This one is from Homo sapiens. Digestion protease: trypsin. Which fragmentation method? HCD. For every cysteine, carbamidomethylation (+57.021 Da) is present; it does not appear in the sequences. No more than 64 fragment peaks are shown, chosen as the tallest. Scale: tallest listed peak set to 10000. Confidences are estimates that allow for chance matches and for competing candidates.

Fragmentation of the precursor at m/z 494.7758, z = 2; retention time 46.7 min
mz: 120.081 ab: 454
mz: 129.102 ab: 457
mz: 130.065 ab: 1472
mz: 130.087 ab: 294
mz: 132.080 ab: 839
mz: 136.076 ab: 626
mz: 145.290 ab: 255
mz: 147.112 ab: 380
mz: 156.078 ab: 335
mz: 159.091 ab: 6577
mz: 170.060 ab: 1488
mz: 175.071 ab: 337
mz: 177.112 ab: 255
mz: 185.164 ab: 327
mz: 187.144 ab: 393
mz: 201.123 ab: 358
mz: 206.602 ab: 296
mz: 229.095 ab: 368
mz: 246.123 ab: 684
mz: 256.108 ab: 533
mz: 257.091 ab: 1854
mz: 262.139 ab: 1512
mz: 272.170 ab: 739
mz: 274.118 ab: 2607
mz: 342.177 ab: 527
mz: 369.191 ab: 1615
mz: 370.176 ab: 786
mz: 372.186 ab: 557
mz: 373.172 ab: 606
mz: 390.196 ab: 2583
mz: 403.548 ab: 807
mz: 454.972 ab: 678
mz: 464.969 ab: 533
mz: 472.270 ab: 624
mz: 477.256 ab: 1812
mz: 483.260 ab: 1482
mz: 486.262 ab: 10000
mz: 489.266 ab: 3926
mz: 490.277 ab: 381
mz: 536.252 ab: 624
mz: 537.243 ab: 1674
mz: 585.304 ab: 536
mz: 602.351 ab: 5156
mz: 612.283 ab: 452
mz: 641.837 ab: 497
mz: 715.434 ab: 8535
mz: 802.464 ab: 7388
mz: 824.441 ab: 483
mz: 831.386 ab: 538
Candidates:
#1 WSLLVQDK (0.99)
Modified residues: none | Monoisotopic mass: 987.5389 Da | Precursor mass error: -1.9 ppm | Matched intensity: 71% | Source protein: Protein NYNRIN (NYNRIN, Q9P2P1) | Position in protein: 1258-1265 | Organism: Homo sapiens | Measured neutral mass: 987.537 Da | Residues whose order the peaks leave open: none
Identified fragments: 486.262 precursor-NH3++, 715.434 y6, 802.464 y7, 159.091 W immonium, 602.351 y5, 489.266 y4, 274.118 b2, 390.196 y3, 369.191 b3-H2O, 262.139 y2, 246.123 a2, 373.172 y3-NH3, 372.186 y3-H2O, 256.108 b2-H2O, 129.102 y1-H2O, 147.112 y1, 201.123 int(SL), 130.087 y1-NH3